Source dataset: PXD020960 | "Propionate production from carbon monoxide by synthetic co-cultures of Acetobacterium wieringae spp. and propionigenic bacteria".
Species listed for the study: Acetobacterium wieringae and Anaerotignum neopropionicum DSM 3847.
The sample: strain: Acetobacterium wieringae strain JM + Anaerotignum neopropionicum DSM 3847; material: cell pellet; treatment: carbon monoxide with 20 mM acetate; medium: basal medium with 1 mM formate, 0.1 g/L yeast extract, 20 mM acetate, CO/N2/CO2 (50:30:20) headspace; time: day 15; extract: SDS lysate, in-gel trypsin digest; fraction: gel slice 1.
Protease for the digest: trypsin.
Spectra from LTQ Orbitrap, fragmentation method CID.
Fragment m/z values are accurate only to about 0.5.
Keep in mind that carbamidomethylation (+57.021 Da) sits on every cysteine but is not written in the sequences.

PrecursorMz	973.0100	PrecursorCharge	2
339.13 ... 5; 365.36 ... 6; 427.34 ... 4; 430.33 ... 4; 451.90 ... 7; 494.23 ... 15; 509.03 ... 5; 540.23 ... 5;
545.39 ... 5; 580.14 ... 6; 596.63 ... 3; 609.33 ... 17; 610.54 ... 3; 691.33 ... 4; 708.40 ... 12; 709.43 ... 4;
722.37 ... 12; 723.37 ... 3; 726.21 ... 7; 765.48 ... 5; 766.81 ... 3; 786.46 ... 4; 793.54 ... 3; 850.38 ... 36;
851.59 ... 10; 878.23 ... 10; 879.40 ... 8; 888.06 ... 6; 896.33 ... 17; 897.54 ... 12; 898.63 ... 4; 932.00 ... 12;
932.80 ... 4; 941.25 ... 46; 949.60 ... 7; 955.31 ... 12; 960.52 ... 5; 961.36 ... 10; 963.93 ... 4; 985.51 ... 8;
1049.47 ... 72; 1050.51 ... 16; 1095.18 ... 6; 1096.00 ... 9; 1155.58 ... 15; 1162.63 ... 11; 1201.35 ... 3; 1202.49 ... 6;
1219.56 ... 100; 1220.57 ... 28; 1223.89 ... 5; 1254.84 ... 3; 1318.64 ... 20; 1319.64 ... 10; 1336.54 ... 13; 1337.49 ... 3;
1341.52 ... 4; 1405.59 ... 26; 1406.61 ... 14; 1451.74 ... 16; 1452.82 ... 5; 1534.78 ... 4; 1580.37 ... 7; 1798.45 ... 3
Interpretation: IGIGAQSVGIAQGAIDEAM[Oxidation]K (0.99)
Mods: oxidation on M19
Formula: C82H141N23O29S
Mass error: +3.5 ppm
Matched intensity: 62%
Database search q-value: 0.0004
Taxon: Anaerotignum neopropionicum
Order not fixed by the main ion series: I1-G2, I3-Q6, A11-Q12, I15-D16, A18-K20
Explained peaks:
365.36 → y3
494.23 → y4
540.23 → b6
609.33 → b7-H2O or y5
708.40 → b8-H2O
722.37 → y6
723.37 → y6 isotope
765.48 → b9-H2O
793.54 → y7
850.38 → y8
888.06 → y18(2+)
949.60 → b11-H2O
960.52 → y9-H2O
961.36 → y9-NH3
963.93 → p-H2O(2+)
1049.47 → y10
1050.51 → y10 isotope
1162.63 → y11
1202.49 → y12-NH3
1219.56 → y12
1220.57 → y12 isotope
1318.64 → y13
1319.64 → y13 isotope
1405.59 → y14
1406.61 → y14 isotope
1451.74 → b16
1452.82 → b16 isotope